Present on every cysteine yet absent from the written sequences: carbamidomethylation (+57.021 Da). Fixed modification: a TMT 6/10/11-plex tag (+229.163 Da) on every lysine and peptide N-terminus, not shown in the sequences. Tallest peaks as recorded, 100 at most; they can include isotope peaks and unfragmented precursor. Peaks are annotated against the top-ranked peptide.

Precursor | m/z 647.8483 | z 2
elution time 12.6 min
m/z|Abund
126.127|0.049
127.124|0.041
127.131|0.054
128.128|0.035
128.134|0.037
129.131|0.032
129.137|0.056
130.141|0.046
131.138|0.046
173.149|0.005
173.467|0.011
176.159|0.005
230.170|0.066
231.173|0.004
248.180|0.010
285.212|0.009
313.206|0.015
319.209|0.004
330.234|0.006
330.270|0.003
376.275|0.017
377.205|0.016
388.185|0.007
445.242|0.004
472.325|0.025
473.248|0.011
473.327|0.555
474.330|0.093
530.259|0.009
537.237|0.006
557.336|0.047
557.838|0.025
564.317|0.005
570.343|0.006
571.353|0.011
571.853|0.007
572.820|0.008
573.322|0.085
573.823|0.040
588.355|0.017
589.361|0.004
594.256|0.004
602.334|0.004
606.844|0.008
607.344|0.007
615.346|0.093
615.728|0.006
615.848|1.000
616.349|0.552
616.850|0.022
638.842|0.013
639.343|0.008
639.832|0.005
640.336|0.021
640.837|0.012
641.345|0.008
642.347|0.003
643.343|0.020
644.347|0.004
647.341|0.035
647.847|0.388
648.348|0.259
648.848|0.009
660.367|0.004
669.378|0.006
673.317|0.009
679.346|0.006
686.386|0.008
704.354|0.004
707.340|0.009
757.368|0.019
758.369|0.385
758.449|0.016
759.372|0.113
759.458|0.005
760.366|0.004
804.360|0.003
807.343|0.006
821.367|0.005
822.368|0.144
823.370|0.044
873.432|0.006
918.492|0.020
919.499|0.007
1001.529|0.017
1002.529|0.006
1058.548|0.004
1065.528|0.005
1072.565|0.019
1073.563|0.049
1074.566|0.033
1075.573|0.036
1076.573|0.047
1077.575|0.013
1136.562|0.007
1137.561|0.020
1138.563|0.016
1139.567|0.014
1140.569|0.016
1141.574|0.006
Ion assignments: {"376.28": "y1 +K", "473.33": "y2 +P", "588.36": "y3 +D", "918.49": "y6 +CGI", "377.21": "b1 +M[+15.9949]", "537.24": "b2 +C", "594.26": "b3 +G", "707.34": "b4 +I", "822.37": "b5 +D", "570.34": "y3-H2O", "530.26": "b3-CH4SO", "643.34": "b4-CH4SO", "758.37": "b5-CH4SO", "804.36": "b5-H2O", "679.35": "a4", "615.85": "p-CH4SO^2", "638.84": "p-H2O^2", "647.85": "p^2", "230.17": "cleaved tag", "126.13": "reporter", "127.12": "reporter", "127.13": "reporter", "128.13": "reporter", "128.13": "reporter", "129.13": "reporter", "129.14": "reporter", "130.14": "reporter", "131.14": "reporter", "231.17": "cleaved tag M+1", "474.33": "y2 M+1", "589.36": "y3 M+1", "616.35": "p-CH4SO^2 M+1", "616.85": "p-CH4SO^2 M+2", "639.34": "p-H2O^2 M+1", "644.35": "b4-CH4SO M+1", "648.35": "p^2 M+1", "648.85": "p^2 M+2", "759.37": "b5-CH4SO M+1", "823.37": "b5 M+1", "919.50": "y6 M+1"}
Proposed peptides:
- M[+15.9949]CGIDPK, 99%
Elemental formula: C49[13C]8H97N11[15N]2O16S2
Precursor mass error: -0.5 ppm
Backbone bonds with an ion: 6 of 6
Order not fixed by the main ion series: none

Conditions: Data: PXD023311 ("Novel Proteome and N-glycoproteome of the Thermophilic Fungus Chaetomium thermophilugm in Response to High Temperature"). The origin of the sample is Thermochaetoides thermophila. Digested with trypsin. Fragment spectra were generated by HCD and measured on Q Exactive Plus.